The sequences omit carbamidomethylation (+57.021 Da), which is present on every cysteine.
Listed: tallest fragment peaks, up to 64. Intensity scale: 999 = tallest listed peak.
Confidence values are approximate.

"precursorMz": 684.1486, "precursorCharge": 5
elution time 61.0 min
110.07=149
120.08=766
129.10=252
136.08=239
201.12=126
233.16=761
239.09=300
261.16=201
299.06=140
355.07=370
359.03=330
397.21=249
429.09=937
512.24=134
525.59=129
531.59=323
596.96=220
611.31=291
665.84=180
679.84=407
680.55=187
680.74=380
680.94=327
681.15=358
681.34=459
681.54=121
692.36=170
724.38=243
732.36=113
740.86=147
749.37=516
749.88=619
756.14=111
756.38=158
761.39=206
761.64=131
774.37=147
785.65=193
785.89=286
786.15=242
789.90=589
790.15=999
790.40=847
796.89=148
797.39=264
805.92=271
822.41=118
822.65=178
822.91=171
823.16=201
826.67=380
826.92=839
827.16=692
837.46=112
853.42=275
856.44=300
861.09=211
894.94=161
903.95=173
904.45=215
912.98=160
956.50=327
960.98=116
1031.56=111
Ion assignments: [(397.21, "y3 +YSK"), (512.24, "y4 +D"), (611.31, "y5 +V"), (724.38, "y6 +L"), (837.46, "y7 +I"), (1031.56, "y9 +GH"), (692.36, "y12^2 +TNH"), (749.37, "y13^2 +N"), (805.92, "y14^2 +L"), (856.44, "y15^2 +T"), (912.98, "y16^2 +L"), (956.50, "y17^2 +S"), (261.16, "b2 +LF"), (679.84, "b11^2"), (796.89, "b13^2 +FS"), (531.59, "b13^3"), (853.42, "b14^2 +L"), (903.95, "b15^2 +T"), (129.10, "y1-18"), (740.86, "y13-17^2"), (894.94, "b15-18^2"), (233.16, "a2"), (680.55, "p-18^5"), (680.74, "p-17^5"), (110.07, "imm. H"), (120.08, "imm. F"), (136.08, "imm. Y"), (680.94, "p-17^5 13C"), (749.88, "y13^2 13C"), (797.39, "b13^2 13C"), (904.45, "b15^2 13C")]
Top hit: LFDANKDRFNHFSLTLNTNHGHILVDYSK
Match probability: 99%
PTMs: none | Theoretical neutral mass: 3415.7062 Da | Precursor mass error: +0.1 ppm | Bond coverage: 14 of 28 | Taxon: Homo sapiens | Neutral mass: 3415.707 Da | Stretches of unproven order: L1-F2, D3-H11, T18-H20, G21-H22, Y27-K29

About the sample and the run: Sample source (organism): Homo sapiens. Cleavage enzyme: trypsin. Tandem mass spectra were obtained by HCD.